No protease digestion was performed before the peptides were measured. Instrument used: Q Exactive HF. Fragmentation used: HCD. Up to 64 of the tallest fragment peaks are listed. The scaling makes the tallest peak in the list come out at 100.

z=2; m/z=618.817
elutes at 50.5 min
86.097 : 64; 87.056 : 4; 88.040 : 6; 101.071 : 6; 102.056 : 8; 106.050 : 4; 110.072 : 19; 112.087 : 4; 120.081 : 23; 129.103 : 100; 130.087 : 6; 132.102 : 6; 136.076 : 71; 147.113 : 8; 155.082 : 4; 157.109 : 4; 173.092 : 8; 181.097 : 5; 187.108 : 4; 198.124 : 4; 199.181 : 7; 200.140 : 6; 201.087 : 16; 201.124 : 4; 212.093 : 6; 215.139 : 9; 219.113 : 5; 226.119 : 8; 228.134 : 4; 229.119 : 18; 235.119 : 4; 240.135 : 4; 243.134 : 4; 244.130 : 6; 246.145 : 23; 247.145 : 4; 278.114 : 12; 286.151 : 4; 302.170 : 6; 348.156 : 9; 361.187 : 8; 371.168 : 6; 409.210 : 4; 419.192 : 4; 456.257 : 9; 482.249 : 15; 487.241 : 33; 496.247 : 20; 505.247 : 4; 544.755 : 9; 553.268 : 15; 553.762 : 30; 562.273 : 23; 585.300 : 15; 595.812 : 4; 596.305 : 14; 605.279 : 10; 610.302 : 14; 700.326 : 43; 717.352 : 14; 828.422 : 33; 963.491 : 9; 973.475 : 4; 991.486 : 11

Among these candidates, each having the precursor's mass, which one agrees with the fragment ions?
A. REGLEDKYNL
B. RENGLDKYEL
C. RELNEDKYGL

A

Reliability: 99%
Marked peaks: 136.08 = immonium Y, 86.10 = immonium L/I, 700.33 = b6+, 487.24 = b8-H2O++, 828.42 = b7+, 246.15 = y2+, 496.25 = b8++, 229.12 = y2-NH3+, 585.30 = b5+, 553.27 = b9++, 610.30 = parent-NH3++, 278.11 = int(YN), 991.49 = b8+, 456.26 = b4+, 215.14 = int(LE-CO), 963.49 = a8+, 544.76 = b9-NH3++, 102.06 = immonium E, 132.10 = y1+, 244.13 = int(DK), 88.04 = immonium D, 286.15 = b2+, 409.21 = y3+, 973.48 = b8-H2O+, 112.09 = immonium R-NH3, 228.13 = y2-H2O+, 243.13 = int(LE), 87.06 = immonium N